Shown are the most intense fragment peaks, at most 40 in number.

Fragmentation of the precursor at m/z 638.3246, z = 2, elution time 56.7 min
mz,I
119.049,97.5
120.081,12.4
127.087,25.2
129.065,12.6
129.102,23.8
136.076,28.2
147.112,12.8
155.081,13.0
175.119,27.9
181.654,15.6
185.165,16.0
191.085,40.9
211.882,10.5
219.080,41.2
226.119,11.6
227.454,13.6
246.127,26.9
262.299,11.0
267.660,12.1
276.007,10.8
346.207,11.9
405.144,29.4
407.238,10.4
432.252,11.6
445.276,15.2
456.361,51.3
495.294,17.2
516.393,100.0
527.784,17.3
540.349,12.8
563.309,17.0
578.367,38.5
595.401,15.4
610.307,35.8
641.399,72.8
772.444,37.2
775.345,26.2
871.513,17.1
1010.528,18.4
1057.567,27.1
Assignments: 147.112 y1 | 346.207 y3 | 445.276 y4 | 641.399 y6 | 772.444 y7 | 871.513 y8 | 1057.567 y10 | 219.080 b2 | 405.144 b4 | 129.102 y1-H2O | 155.081 b2-CH4SO | 191.085 a2 | 495.294 int(PVVQA)
Likeliest peptide: M[Oxidation]AGEVMPVVQAK (0.99)
Modified residues: oxidation on M1; Theoretical neutral mass: 1274.6363 Da; Mass error: -1.3 ppm; Cleavages seen: 7 of 11; Taxon: Mycobacterium tuberculosis; Residues whose order the peaks leave open: M1-A2, G3-E4, P7-V8, Q10-A11

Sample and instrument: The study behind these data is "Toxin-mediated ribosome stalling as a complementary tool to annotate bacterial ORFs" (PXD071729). The biological material was derived from Mycobacterium tuberculosis H37Rv. Digestion enzyme: trypsin. Acquired on Orbitrap Eclipse.